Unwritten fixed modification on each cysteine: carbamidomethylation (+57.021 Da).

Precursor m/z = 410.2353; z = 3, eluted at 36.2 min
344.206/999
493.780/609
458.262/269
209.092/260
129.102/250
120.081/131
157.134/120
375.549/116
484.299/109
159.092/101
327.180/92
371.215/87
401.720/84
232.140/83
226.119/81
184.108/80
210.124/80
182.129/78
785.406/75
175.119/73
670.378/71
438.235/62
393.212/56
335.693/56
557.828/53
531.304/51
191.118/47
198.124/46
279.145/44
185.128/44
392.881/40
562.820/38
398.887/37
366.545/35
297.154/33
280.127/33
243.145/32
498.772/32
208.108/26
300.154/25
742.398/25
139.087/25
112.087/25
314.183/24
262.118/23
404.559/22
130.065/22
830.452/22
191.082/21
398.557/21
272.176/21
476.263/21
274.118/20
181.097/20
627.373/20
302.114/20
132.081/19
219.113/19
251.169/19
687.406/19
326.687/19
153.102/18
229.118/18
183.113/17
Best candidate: NKALDWLRGR 99%
Calculated monoisotopic mass: 1227.6836 Da | Mass error: +0.4 ppm | Protein: Galactosylgalactosylxylosylprotein 3-beta-glucuronosyltransferase 3 (B3GAT3, O94766) | Position in protein: 162-171 | Protein's organism: Homo sapiens | Order taken from the database: L7-R8
Annotation: 112.087 -> immonium R-NH3; 157.134 -> internal-AL-CO; 159.092 -> immonium W; 175.119 -> y1; 185.128 -> internal-AL; 226.119 -> b2-NH3; 229.118 -> internal-LD; 232.140 -> y2; 243.145 -> b2; 251.169 -> y4^2; 274.118 -> internal-DW-CO; 297.154 -> b3-NH3; 300.154 -> internal-ALD; 302.114 -> internal-DW; 314.183 -> b3; 335.693 -> y5-NH3^2; 344.206 -> y5^2; 371.215 -> y3-NH3; 401.720 -> y6^2; 404.559 -> precursor-NH3^3; 458.262 -> y7^2; 484.299 -> y4-NH3; 493.780 -> y8^2; 557.828 -> y9^2; 670.378 -> y5-NH3; 687.406 -> y5; 785.406 -> y6-NH3

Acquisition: Organism of origin: Homo sapiens. The enzyme used for digestion was trypsin. Fragment ions were generated by HCD.